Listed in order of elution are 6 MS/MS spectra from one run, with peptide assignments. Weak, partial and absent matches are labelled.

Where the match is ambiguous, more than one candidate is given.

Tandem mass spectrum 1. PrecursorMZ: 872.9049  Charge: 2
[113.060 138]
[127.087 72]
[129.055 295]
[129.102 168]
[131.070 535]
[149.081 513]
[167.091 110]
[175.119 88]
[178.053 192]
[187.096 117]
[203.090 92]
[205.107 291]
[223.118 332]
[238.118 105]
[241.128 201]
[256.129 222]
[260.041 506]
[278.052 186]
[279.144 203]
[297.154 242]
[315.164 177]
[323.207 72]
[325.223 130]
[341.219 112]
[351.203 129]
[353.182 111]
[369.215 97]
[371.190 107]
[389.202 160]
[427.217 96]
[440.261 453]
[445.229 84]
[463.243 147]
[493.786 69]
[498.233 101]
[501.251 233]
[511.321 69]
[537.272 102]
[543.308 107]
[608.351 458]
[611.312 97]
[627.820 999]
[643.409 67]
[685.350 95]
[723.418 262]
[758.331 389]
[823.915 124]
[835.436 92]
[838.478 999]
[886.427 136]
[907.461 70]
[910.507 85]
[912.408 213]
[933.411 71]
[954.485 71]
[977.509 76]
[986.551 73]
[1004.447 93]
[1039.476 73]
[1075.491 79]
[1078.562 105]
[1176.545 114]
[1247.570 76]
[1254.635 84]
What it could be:
#1 TPGNQATAAS[+79.9663]GTPAPPAR (80%)
#2 TPGNQATAASGT[+79.9663]PAPPAR (15%)
Localization is not certain.
Measured neutral mass: 1743.795 Da
Fragment matches, assuming the first:
[113.060 138] (n/a)
[127.087 72] (n/a)
[129.055 295] (n/a)
[129.102 168] (n/a)
[131.070 535] (n/a)
[149.081 513] (n/a)
[167.091 110] (n/a)
[175.119 88] (y1)
[178.053 192] (n/a)
[187.096 117] (n/a)
[203.090 92] (n/a)
[205.107 291] (n/a)
[223.118 332] (n/a)
[238.118 105] (b3-H2O)
[241.128 201] (n/a)
[256.129 222] (b3)
[260.041 506] (n/a)
[278.052 186] (n/a)
[279.144 203] (n/a)
[297.154 242] (n/a)
[315.164 177] (n/a)
[323.207 72] (n/a)
[325.223 130] (n/a)
[341.219 112] (n/a)
[351.203 129] (n/a)
[353.182 111] (n/a)
[369.215 97] (n/a)
[371.190 107] (n/a)
[389.202 160] (n/a)
[427.217 96] (n/a)
[440.261 453] (y4)
[445.229 84] (n/a)
[463.243 147] (n/a)
[493.786 69] (n/a)
[498.233 101] (b5)
[501.251 233] (n/a)
[511.321 69] (n/a)
[537.272 102] (n/a)
[543.308 107] (n/a)
[608.351 458] (y6)
[611.312 97] (n/a)
[627.820 999] (n/a)
[643.409 67] (n/a)
[685.350 95] (n/a)
[723.418 262] (n/a)
[758.331 389] (n/a)
[823.915 124] (p-H3PO4^2)
[835.436 92] (y9-H3PO4)
[838.478 999] (n/a)
[886.427 136] (n/a)
[907.461 70] (n/a)
[910.507 85] (n/a)
[912.408 213] (n/a)
[933.411 71] (y9)
[954.485 71] (n/a)
[977.509 76] (y11-H3PO4)
[986.551 73] (n/a)
[1004.447 93] (y10)
[1039.476 73] (b12-H3PO4)
[1075.491 79] (y11)
[1078.562 105] (y12-H3PO4)
[1176.545 114] (y12)
[1247.570 76] (y13)
[1254.635 84] (n/a)

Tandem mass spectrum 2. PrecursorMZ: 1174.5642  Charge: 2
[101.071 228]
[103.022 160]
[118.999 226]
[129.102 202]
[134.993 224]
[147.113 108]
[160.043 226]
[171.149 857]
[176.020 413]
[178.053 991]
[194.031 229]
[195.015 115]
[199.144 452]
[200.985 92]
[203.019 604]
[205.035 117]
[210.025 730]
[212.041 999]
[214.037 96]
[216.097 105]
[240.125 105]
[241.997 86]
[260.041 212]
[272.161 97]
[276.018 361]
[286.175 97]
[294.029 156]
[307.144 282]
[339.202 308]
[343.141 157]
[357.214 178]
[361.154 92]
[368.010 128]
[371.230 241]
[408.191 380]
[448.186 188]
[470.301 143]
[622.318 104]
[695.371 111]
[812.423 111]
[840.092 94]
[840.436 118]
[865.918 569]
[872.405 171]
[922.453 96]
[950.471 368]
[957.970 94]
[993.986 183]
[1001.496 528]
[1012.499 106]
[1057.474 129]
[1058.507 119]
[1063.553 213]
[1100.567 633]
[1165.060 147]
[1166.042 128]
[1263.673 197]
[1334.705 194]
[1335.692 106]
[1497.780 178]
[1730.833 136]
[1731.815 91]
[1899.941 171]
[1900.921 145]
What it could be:
#1 MTQSPSSMYASLGERVTITC[+57.0215]K isolated at M+1 (99%)
Mods: carbamidomethylation on C20
Theoretical neutral mass: 2346.1018 Da
Explained intensity: 22%
Bond coverage: 10 of 20
Measured neutral mass: 2347.114 Da (M+1 peak)
Stretches of unproven order: M1-Q3, P5-M8, S11-L12, G13-V16, T17-I18
Fragment matches:
[101.071 228] (imm Q)
[103.022 160] (n/a)
[118.999 226] (n/a)
[129.102 202] (y1-H2O)
[134.993 224] (n/a)
[147.113 108] (y1)
[160.043 226] (n/a)
[171.149 857] (n/a)
[176.020 413] (n/a)
[178.053 991] (n/a)
[194.031 229] (n/a)
[195.015 115] (n/a)
[199.144 452] (n/a)
[200.985 92] (n/a)
[203.019 604] (n/a)
[205.035 117] (n/a)
[210.025 730] (n/a)
[212.041 999] (n/a)
[214.037 96] (n/a)
[216.097 105] (n/a)
[240.125 105] (n/a)
[241.997 86] (n/a)
[260.041 212] (n/a)
[272.161 97] (n/a)
[276.018 361] (n/a)
[286.175 97] (n/a)
[294.029 156] (n/a)
[307.144 282] (y2)
[339.202 308] (n/a)
[343.141 157] (b3-H2O)
[357.214 178] (n/a)
[361.154 92] (b3)
[368.010 128] (n/a)
[371.230 241] (n/a)
[408.191 380] (y3)
[448.186 188] (b4)
[470.301 143] (n/a)
[622.318 104] (y5)
[695.371 111] (n/a)
[812.423 111] (n/a)
[840.092 94] (n/a)
[840.436 118] (n/a)
[865.918 569] (n/a)
[872.405 171] (n/a)
[922.453 96] (n/a)
[950.471 368] (y17^2)
[957.970 94] (n/a)
[993.986 183] (y18^2)
[1001.496 528] (n/a)
[1012.499 106] (n/a)
[1057.474 129] (n/a)
[1058.507 119] (n/a)
[1063.553 213] (y9)
[1100.567 633] (n/a)
[1165.060 147] (p-H2O^2)
[1166.042 128] (n/a)
[1263.673 197] (y11)
[1334.705 194] (y12)
[1335.692 106] (n/a)
[1497.780 178] (y13)
[1730.833 136] (n/a)
[1731.815 91] (n/a)
[1899.941 171] (y17)
[1900.921 145] (n/a)

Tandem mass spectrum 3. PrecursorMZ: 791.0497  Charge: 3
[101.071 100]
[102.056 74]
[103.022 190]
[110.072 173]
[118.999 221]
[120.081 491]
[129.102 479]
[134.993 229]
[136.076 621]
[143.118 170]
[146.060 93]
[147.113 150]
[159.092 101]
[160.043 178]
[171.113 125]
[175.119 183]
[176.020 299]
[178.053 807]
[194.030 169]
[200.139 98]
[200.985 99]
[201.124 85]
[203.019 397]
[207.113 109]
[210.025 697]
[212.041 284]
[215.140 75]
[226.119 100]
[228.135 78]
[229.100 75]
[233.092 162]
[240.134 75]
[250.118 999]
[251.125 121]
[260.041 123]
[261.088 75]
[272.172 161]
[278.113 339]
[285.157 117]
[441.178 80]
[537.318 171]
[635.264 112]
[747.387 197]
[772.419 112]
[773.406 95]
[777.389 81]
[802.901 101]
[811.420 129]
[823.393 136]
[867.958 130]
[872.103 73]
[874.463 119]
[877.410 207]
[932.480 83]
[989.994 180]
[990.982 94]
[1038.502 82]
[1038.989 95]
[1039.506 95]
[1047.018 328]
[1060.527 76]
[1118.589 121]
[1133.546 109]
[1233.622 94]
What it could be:
#1 NYNDELQFLDKINKNC[+57.0215]WR isolated at M+1 (99%)
Mods: carbamidomethylation on C16
Theoretical neutral mass: 2369.1223 Da
Explained intensity: 38%
Bond coverage: 10 of 17
Measured neutral mass: 2370.127 Da (M+1 peak)
Stretches of unproven order: N1-Y2, F8-L9, K11-I12, N13-W17
Fragment matches:
[101.071 100] (imm Q)
[102.056 74] (imm E)
[103.022 190] (n/a)
[110.072 173] (n/a)
[118.999 221] (n/a)
[120.081 491] (imm F)
[129.102 479] (n/a)
[134.993 229] (n/a)
[136.076 621] (imm Y)
[143.118 170] (n/a)
[146.060 93] (n/a)
[147.113 150] (n/a)
[159.092 101] (imm W)
[160.043 178] (n/a)
[171.113 125] (n/a)
[175.119 183] (y1)
[176.020 299] (n/a)
[178.053 807] (n/a)
[194.030 169] (n/a)
[200.139 98] (n/a)
[200.985 99] (n/a)
[201.124 85] (n/a)
[203.019 397] (n/a)
[207.113 109] (n/a)
[210.025 697] (n/a)
[212.041 284] (n/a)
[215.140 75] (n/a)
[226.119 100] (n/a)
[228.135 78] (n/a)
[229.100 75] (n/a)
[233.092 162] (n/a)
[240.134 75] (n/a)
[250.118 999] (a2)
[251.125 121] (n/a)
[260.041 123] (n/a)
[261.088 75] (b2-NH3)
[272.172 161] (n/a)
[278.113 339] (b2)
[285.157 117] (n/a)
[441.178 80] (n/a)
[537.318 171] (n/a)
[635.264 112] (n/a)
[747.387 197] (y11^2)
[772.419 112] (n/a)
[773.406 95] (n/a)
[777.389 81] (n/a)
[802.901 101] (y12-NH3^2)
[811.420 129] (y12^2)
[823.393 136] (n/a)
[867.958 130] (y13^2)
[872.103 73] (n/a)
[874.463 119] (n/a)
[877.410 207] (y6)
[932.480 83] (y14^2)
[989.994 180] (y15^2)
[990.982 94] (n/a)
[1038.502 82] (y16-NH3^2)
[1038.989 95] (n/a)
[1039.506 95] (n/a)
[1047.018 328] (y16^2)
[1060.527 76] (n/a)
[1118.589 121] (y8)
[1133.546 109] (n/a)
[1233.622 94] (y9)

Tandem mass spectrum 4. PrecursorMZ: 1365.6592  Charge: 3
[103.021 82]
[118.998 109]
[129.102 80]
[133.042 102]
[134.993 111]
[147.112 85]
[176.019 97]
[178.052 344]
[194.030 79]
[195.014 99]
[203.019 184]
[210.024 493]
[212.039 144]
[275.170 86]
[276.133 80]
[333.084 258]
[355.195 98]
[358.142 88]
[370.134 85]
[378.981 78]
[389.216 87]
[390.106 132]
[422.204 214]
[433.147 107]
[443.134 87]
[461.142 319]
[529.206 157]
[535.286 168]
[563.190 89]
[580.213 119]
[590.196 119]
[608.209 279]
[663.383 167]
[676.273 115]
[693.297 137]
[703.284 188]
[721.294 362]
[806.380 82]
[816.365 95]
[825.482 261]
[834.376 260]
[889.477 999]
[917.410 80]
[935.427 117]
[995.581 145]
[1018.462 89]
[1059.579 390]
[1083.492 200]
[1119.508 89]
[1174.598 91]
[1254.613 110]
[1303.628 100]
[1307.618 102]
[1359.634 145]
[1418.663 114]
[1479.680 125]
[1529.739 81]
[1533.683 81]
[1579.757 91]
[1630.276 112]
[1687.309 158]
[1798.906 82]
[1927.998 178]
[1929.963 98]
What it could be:
#1 C[+57.0215]GDGAFLLTTTPRPVIVEPMEQFDDEDGLPEKLM[+15.9949]QK isolated at M+2 (98%)
Mods: carbamidomethylation on C1 and oxidation on M34
Theoretical neutral mass: 4091.9530 Da
Explained intensity: 69%
Bond coverage: 19 of 35
Measured neutral mass: 4093.956 Da (M+2 peak)
Stretches of unproven order: C1-D3, T10-P14, V15-E18, P19-F23, D25-E26, G28-L29, P30-E31
Fragment matches:
[103.021 82] (n/a)
[118.998 109] (n/a)
[129.102 80] (y1-H2O)
[133.042 102] (a1)
[134.993 111] (n/a)
[147.112 85] (y1)
[176.019 97] (n/a)
[178.052 344] (n/a)
[194.030 79] (n/a)
[195.014 99] (n/a)
[203.019 184] (n/a)
[210.024 493] (n/a)
[212.039 144] (n/a)
[275.170 86] (y2)
[276.133 80] (internal-QF)
[333.084 258] (b3)
[355.195 98] (internal-PEK)
[358.142 88] (internal-EPM)
[370.134 85] (n/a)
[378.981 78] (n/a)
[389.216 87] (internal-KLM[+15.9949])
[390.106 132] (b4)
[422.204 214] (y3)
[433.147 107] (a5)
[443.134 87] (b5-H2O)
[461.142 319] (b5)
[529.206 157] (n/a)
[535.286 168] (y4)
[563.190 89] (n/a)
[580.213 119] (a6)
[590.196 119] (b6-H2O)
[608.209 279] (b6)
[663.383 167] (y5)
[676.273 115] (n/a)
[693.297 137] (a7)
[703.284 188] (b7-H2O)
[721.294 362] (b7)
[806.380 82] (a8)
[816.365 95] (b8-H2O)
[825.482 261] (y7-CH4SO)
[834.376 260] (b8)
[889.477 999] (y7)
[917.410 80] (b9-H2O)
[935.427 117] (b9)
[995.581 145] (y9-CH4SO)
[1018.462 89] (b10-H2O)
[1059.579 390] (y9)
[1083.492 200] (y18^2)
[1119.508 89] (b11-H2O)
[1174.598 91] (y10)
[1254.613 110] (n/a)
[1303.628 100] (y22^2)
[1307.618 102] (n/a)
[1359.634 145] (n/a)
[1418.663 114] (y12)
[1479.680 125] (n/a)
[1529.739 81] (n/a)
[1533.683 81] (y13)
[1579.757 91] (y27^2)
[1630.276 112] (y28^2)
[1687.309 158] (n/a)
[1798.906 82] (n/a)
[1927.998 178] (b18)
[1929.963 98] (n/a)

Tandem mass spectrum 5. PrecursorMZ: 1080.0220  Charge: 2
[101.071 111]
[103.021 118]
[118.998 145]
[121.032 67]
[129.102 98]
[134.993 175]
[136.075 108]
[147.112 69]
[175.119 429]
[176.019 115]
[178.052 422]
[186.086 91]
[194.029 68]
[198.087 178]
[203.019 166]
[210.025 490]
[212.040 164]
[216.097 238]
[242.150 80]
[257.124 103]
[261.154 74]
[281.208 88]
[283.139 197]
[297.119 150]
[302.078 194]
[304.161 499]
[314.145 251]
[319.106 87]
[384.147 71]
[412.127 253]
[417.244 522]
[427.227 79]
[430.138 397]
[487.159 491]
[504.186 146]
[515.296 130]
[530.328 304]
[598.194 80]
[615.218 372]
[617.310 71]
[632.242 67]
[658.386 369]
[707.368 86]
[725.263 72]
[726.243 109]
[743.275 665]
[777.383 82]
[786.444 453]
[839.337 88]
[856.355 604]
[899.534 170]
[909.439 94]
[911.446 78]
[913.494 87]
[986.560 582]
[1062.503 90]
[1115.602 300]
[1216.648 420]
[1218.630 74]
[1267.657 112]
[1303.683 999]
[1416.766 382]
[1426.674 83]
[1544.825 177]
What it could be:
#1 C[+39.9949]ASQGQQLSTESLQQLLER (70%)
Measured neutral mass: 2158.029 Da
Fragment matches:
[101.071 111] (imm Q)
[103.021 118] (n/a)
[118.998 145] (n/a)
[121.032 67] (n/a)
[129.102 98] (n/a)
[134.993 175] (n/a)
[136.075 108] (n/a)
[147.112 69] (n/a)
[175.119 429] (y1)
[176.019 115] (n/a)
[178.052 422] (n/a)
[186.086 91] (internal-QG)
[194.029 68] (n/a)
[198.087 178] (internal-SQ-H2O)
[203.019 166] (n/a)
[210.025 490] (n/a)
[212.040 164] (n/a)
[216.097 238] (internal-SQ)
[242.150 80] (internal-QL)
[257.124 103] (internal-QQ)
[261.154 74] (n/a)
[281.208 88] (n/a)
[283.139 197] (n/a)
[297.119 150] (n/a)
[302.078 194] (b3)
[304.161 499] (y2)
[314.145 251] (internal-QGQ)
[319.106 87] (n/a)
[384.147 71] (n/a)
[412.127 253] (b4-H2O)
[417.244 522] (y3)
[427.227 79] (internal-GQQL)
[430.138 397] (b4)
[487.159 491] (b5)
[504.186 146] (n/a)
[515.296 130] (n/a)
[530.328 304] (y4)
[598.194 80] (b6-NH3)
[615.218 372] (b6)
[617.310 71] (n/a)
[632.242 67] (n/a)
[658.386 369] (y5)
[707.368 86] (n/a)
[725.263 72] (b7-H2O)
[726.243 109] (b7-NH3)
[743.275 665] (b7)
[777.383 82] (n/a)
[786.444 453] (y6)
[839.337 88] (b8-NH3)
[856.355 604] (b8)
[899.534 170] (y7)
[909.439 94] (n/a)
[911.446 78] (n/a)
[913.494 87] (n/a)
[986.560 582] (y8)
[1062.503 90] (n/a)
[1115.602 300] (y9)
[1216.648 420] (y10)
[1218.630 74] (n/a)
[1267.657 112] (n/a)
[1303.683 999] (y11)
[1416.766 382] (y12)
[1426.674 83] (n/a)
[1544.825 177] (y13)

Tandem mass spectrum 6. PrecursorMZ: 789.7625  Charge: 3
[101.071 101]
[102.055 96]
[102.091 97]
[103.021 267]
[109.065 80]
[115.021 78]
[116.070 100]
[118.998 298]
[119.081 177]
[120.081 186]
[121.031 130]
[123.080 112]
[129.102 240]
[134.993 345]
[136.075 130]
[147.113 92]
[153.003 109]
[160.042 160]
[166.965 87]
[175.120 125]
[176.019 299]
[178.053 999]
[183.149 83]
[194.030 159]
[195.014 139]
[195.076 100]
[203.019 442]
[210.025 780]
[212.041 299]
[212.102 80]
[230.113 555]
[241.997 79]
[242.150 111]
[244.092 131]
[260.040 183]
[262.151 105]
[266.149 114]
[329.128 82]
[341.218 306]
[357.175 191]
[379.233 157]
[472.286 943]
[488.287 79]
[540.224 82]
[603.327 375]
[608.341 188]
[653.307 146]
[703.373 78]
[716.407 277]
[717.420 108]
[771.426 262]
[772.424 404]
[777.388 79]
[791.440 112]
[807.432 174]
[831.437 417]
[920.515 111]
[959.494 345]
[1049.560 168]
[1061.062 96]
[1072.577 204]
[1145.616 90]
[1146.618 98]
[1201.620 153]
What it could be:
#1 TQP[+15.9949]PAISLNNLELQDLMPISR isolated at M+1 (25%)
#2 TQPP[+15.9949]AISLNNLELQDLMPISR isolated at M+1 (25%)
Localization is not certain.
Measured neutral mass: 2366.266 Da (M+1 peak)
Fragment matches, assuming the first:
[101.071 101] (imm Q)
[102.055 96] (imm E)
[102.091 97] (n/a)
[103.021 267] (n/a)
[109.065 80] (n/a)
[115.021 78] (n/a)
[116.070 100] (n/a)
[118.998 298] (n/a)
[119.081 177] (n/a)
[120.081 186] (n/a)
[121.031 130] (n/a)
[123.080 112] (n/a)
[129.102 240] (n/a)
[134.993 345] (n/a)
[136.075 130] (n/a)
[147.113 92] (n/a)
[153.003 109] (n/a)
[160.042 160] (n/a)
[166.965 87] (n/a)
[175.120 125] (y1)
[176.019 299] (n/a)
[178.053 999] (n/a)
[183.149 83] (n/a)
[194.030 159] (n/a)
[195.014 139] (n/a)
[195.076 100] (n/a)
[203.019 442] (n/a)
[210.025 780] (n/a)
[212.041 299] (n/a)
[212.102 80] (b2-H2O)
[230.113 555] (b2)
[241.997 79] (n/a)
[242.150 111] (n/a)
[244.092 131] (n/a)
[260.040 183] (n/a)
[262.151 105] (y2)
[266.149 114] (n/a)
[329.128 82] (n/a)
[341.218 306] (n/a)
[357.175 191] (internal-NLE)
[379.233 157] (n/a)
[472.286 943] (y4)
[488.287 79] (n/a)
[540.224 82] (n/a)
[603.327 375] (y5)
[608.341 188] (n/a)
[653.307 146] (n/a)
[703.373 78] (n/a)
[716.407 277] (y6)
[717.420 108] (n/a)
[771.426 262] (n/a)
[772.424 404] (n/a)
[777.388 79] (n/a)
[791.440 112] (n/a)
[807.432 174] (n/a)
[831.437 417] (y7)
[920.515 111] (n/a)
[959.494 345] (y8)
[1049.560 168] (n/a)
[1061.062 96] (n/a)
[1072.577 204] (y9)
[1145.616 90] (n/a)
[1146.618 98] (n/a)
[1201.620 153] (y10)

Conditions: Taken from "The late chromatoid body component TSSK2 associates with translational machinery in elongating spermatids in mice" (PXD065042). The analysed material came from Mus musculus. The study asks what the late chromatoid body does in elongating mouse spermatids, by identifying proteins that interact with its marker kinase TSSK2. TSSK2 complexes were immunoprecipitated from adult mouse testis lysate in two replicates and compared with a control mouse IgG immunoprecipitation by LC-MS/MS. Conditions of this sample: strain: C57BL/6; material: testis lysate; treatment: anti-TSSK2 immunoprecipitation; extract: co-immunoprecipitation on Protein G beads. The digestion used trypsin. The measurements used Q Exactive HF as the mass spectrometer and HCD for fragmentation.